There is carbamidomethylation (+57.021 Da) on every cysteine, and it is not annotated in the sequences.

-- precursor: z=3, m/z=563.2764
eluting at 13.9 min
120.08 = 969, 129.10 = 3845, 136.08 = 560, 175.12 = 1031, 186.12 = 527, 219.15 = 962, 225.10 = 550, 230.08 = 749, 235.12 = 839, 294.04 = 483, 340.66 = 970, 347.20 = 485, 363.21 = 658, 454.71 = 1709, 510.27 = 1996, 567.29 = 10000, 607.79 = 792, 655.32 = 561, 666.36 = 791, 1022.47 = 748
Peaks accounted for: 136.08: immonium Y | 175.12: y1 | 186.12: internal-GK | 230.08: internal-ND | 340.66: b7++ | 347.20: y3 | 454.71: b9++ | 510.27: y4 | 567.29: y5 | 666.36: y6 | 1022.47: b10
Peptide candidates:
1. AGGKHNDLDNVGYTAR 0.90
PTMs: none; Calculated monoisotopic mass: 1686.8074 Da; Error: -0.0 ppm; From protein: Alanine--tRNA ligase (alaS, Q9A5C1); Measured neutral mass: 1686.807 Da; Order taken from the database: A1-D7, L8-D9, T14-A15

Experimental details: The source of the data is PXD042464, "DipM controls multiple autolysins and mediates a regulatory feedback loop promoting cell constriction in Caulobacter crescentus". The sample was sourced from Caulobacter vibrioides. Experimental condition: strain: NA1000 derivative; material: cells; extract: anti-FLAG co-immunoprecipitation after formaldehyde crosslinking. Peptides were generated by digestion with trypsin. For these measurements the instrument was Q Exactive Plus and fragmentation was done by HCD.